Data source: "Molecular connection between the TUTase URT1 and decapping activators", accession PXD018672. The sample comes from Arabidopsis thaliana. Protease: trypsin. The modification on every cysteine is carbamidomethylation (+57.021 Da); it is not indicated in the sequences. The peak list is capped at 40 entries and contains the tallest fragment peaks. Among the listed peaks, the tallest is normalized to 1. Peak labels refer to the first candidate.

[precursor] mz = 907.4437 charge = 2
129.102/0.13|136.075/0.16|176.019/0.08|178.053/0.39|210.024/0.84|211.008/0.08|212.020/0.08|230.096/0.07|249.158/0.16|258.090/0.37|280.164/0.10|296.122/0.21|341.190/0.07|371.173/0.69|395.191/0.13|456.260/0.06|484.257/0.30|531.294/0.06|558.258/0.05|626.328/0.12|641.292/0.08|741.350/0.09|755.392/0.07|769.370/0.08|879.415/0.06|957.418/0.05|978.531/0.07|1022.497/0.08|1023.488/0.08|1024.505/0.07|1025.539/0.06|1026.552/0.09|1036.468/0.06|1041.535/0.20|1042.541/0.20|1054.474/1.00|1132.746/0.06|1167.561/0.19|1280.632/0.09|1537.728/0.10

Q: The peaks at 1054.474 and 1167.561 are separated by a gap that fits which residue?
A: The gap equals 113.087 and corresponds to leucine or isoleucine (L/I), which has a residue mass of 113.084.

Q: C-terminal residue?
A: Residue: lysine (K).

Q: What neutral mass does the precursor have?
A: The expression (m/z − 1.00728) × 2 evaluates to 1812.873 Da.

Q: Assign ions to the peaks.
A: {"y3 +HGK": 341.190, "y6 +GEV": 626.328, "y7 +N(+0.98)": 741.350, "y9 +SE": 957.418, "y10 +P": 1054.474, "y11 +I": 1167.561, "y12 +I": 1280.632, "y14 +PC": 1537.728, "y14²⁺": 769.370, "y1-H2O": 129.102, "y10-H2O": 1036.468, "a2": 249.158, "internal PCI": 371.173, "internal PCII": 484.257, "imm. Y": 136.075}

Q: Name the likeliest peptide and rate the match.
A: LYPCIIPSEN(+0.98)GEVHGK
Certainty: confident

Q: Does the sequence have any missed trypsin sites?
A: Zero.

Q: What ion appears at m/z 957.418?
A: That peak, m/z 957.418, is y9: the last 9 residues (SENGEVHGK), charge 1+.

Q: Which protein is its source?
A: AIG2-like protein B (AIG2LB, Q9FIX1), residues 51 to 66; number of other genes with the same peptide: 3.

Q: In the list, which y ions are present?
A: y3, y6, y7, y9, y10, y11, y12 and y14.